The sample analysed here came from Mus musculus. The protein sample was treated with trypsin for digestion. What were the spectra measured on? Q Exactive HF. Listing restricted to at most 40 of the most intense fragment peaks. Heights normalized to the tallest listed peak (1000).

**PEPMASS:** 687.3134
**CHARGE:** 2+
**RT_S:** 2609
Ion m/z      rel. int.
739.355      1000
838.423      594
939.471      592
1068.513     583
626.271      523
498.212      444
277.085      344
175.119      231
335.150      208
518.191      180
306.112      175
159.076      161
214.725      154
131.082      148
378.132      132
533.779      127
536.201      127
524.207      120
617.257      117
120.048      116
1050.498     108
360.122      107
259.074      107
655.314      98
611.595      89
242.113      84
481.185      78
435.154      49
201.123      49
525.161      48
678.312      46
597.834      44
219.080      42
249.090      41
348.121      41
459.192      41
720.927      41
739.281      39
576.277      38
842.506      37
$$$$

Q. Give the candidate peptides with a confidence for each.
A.
  SAM[Oxidation]ETVLQYC[Carbamidomethyl]R: 0.99

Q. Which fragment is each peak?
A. 175.12 = y1; 335.15 = y2; 498.21 = y3; 626.27 = y4; 739.36 = y5; 838.42 = y6; 939.47 = y7; 1068.51 = y8; 159.08 = b2; 306.11 = b3; 435.15 = b4; 536.20 = b5; 481.19 = y3-NH3; 1050.50 = y8-H2O; 242.11 = b3-CH4SO; 518.19 = b5-H2O; 617.26 = b6-H2O; 131.08 = a2; 655.31 = parent-CH4SO^2+; 678.31 = parent-H2O^2+; 201.12 = internal TV; 219.08 = internal AM[Oxidation]; 249.09 = internal M[Oxidation]E-CO; 259.07 = internal M[Oxidation]E-H2O; 277.09 = internal M[Oxidation]E; 348.12 = internal AM[Oxidation]E; 360.12 = internal M[Oxidation]ET-H2O; 378.13 = internal M[Oxidation]ET

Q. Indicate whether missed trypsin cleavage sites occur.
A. Zero.

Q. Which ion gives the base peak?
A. The peak at m/z 739.355 is y5: the last 5 residues (LQYCR), charge 1+.